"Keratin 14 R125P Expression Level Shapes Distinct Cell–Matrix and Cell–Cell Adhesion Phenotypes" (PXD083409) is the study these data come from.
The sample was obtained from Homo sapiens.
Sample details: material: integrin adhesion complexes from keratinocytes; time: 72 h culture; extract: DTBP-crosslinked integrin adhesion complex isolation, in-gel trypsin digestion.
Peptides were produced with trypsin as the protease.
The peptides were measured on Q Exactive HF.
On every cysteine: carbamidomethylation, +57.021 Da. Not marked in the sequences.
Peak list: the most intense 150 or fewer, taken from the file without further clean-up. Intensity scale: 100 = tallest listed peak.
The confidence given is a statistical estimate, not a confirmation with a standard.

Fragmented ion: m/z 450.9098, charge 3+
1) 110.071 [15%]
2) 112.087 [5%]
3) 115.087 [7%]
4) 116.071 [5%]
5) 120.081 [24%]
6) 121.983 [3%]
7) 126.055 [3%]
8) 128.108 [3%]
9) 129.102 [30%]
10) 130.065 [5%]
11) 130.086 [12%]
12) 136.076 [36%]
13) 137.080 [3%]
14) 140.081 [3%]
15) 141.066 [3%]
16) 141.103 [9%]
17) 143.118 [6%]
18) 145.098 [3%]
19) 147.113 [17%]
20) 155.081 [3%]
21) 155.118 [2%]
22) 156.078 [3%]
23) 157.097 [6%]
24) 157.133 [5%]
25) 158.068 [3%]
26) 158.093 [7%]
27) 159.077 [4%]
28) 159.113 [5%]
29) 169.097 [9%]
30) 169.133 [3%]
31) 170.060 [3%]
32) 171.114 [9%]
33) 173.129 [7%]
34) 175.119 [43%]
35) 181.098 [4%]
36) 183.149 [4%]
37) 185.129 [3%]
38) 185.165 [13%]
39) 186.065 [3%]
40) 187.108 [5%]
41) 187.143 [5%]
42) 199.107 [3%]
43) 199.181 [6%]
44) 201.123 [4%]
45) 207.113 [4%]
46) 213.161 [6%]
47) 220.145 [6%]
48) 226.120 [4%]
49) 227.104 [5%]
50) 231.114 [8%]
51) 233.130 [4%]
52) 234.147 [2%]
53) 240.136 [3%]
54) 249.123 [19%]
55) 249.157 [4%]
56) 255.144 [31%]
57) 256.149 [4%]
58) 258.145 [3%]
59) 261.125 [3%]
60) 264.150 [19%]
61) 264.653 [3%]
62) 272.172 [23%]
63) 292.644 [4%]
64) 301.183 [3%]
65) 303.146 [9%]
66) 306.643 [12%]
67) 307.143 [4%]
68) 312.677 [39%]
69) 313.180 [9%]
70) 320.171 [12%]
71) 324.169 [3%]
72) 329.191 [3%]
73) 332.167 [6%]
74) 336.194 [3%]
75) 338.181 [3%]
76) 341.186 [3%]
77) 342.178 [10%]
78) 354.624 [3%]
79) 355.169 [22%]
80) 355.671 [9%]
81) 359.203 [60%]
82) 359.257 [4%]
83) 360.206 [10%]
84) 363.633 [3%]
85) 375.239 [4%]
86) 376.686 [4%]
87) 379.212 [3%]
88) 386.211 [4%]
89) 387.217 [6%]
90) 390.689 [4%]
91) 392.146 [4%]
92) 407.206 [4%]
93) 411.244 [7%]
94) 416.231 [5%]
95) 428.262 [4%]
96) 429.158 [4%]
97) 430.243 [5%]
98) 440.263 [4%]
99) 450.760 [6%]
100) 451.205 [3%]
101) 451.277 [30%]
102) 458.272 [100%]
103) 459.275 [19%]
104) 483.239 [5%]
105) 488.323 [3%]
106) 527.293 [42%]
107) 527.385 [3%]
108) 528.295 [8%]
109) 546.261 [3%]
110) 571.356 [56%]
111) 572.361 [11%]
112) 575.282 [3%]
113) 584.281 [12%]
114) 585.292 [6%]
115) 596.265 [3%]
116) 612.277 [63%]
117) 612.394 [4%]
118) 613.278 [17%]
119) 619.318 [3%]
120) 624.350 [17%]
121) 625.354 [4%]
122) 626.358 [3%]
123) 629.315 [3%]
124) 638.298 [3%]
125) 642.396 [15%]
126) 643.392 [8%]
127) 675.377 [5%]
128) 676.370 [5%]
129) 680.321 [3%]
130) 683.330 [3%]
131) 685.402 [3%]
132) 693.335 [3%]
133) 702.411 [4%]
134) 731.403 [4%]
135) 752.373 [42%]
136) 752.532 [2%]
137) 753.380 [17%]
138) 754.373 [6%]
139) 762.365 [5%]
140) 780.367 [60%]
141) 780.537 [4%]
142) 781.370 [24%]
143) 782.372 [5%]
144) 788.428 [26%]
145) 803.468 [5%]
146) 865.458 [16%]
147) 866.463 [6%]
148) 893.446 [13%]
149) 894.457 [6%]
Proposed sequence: YRYEPALVSPR
Match confidence: 0.99
Modified residues: none
Calculated monoisotopic mass: 1349.7092 Da
Mass error: -1.2 ppm
Intensity explained: 56%
Cleavages seen: 9 of 10
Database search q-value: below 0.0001
From protein: Hyaluronan and proteoglycan link protein 3 (HAPLN3, Q96S86)
Observed mass: 1349.708 Da
Residues the ladder does not order: Y1-R2
Matched peaks: 112.087 imm R-NH3, 136.076 imm Y, 137.080 imm Y isotope, 141.103 PA-CO internal, 157.133 AL-CO internal, 158.093 y1-NH3, 159.113 VS-CO internal, 169.097 PA internal, 175.119 y1, 185.129 AL internal, 185.165 LV-CO internal, 187.108 VS internal, 199.107 EP-CO internal, 213.161 LV internal, 227.104 EP internal, 255.144 y2-NH3, 256.149 y2-NH3 isotope, 272.172 y2, 303.146 b2-NH3, 306.643 b4++, 307.143 b4++ isotope, 320.171 b2, 342.178 y3-NH3, 355.169 b5++, 355.671 b5++ isotope, 359.203 y3, 360.206 y3 isotope, 390.689 b6++, 440.263 y4-H2O, 458.272 y4, 459.275 y4 isotope, 483.239 b3, 571.356 y5, 572.361 y5 isotope, 584.281 a4, 612.277 b4, 613.278 b4 isotope, 642.396 y6, 752.373 a6, 753.380 a6 isotope, 780.367 b6, 781.370 b6 isotope, 782.372 b6 2nd isotope, 865.458 a7, 866.463 a7 isotope, 893.446 b7, 894.457 b7 isotope